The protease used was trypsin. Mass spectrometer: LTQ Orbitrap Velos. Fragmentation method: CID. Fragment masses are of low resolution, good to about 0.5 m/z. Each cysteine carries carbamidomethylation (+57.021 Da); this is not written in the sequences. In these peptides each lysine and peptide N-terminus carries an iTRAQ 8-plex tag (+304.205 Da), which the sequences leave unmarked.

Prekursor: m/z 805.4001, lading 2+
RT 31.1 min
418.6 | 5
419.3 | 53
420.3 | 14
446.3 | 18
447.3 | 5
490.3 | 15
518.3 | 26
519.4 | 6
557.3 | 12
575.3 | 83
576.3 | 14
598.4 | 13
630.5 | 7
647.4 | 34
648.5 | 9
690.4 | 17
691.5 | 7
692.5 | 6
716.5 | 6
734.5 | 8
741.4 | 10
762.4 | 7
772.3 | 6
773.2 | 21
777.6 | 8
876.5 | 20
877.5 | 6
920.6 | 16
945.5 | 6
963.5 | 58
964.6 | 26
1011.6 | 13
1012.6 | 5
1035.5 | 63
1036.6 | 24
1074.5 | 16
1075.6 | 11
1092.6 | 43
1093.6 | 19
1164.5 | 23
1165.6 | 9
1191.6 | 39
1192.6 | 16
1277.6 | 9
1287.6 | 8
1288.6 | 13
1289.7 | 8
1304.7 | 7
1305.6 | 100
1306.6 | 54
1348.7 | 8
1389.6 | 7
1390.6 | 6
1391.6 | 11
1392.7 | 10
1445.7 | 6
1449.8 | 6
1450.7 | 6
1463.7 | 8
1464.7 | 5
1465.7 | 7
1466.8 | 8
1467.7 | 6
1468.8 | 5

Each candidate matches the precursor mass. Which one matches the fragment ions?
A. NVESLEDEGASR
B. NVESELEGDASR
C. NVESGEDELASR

C, sequence NVESGEDELASR. Totals of matched b and y ions: 11 for A, 10 for B and 16 for C.

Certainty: confident, 99%
Annotated peaks:
m/z 575.3: y5
m/z 1035.5: b7
m/z 963.5: y9
m/z 419.3: b1
m/z 1092.6: y10
m/z 1191.6: y11
m/z 647.4: b3
m/z 518.3: b2
m/z 964.6: y9 isotope
m/z 1036.6: b7 isotope
m/z 1164.5: b8
m/z 876.5: y8
m/z 1093.6: y10 isotope
m/z 446.3: y4
m/z 690.4: y6
m/z 1192.6: y11 isotope
m/z 920.6: b6
m/z 1074.5: y10-18
m/z 490.3: a2
m/z 576.3: y5 isotope
m/z 420.3: b1 isotope
m/z 557.3: y5-18
m/z 1075.6: y10-18 isotope
m/z 1165.6: b8 isotope
m/z 648.5: b3 isotope
m/z 1277.6: b9
m/z 1348.7: b10
m/z 734.5: b4
m/z 691.5: y6 isotope
m/z 630.5: b3-17
m/z 945.5: y9-18
m/z 877.5: y8 isotope
m/z 519.4: b2 isotope
m/z 716.5: b4-18
m/z 447.3: y4 isotope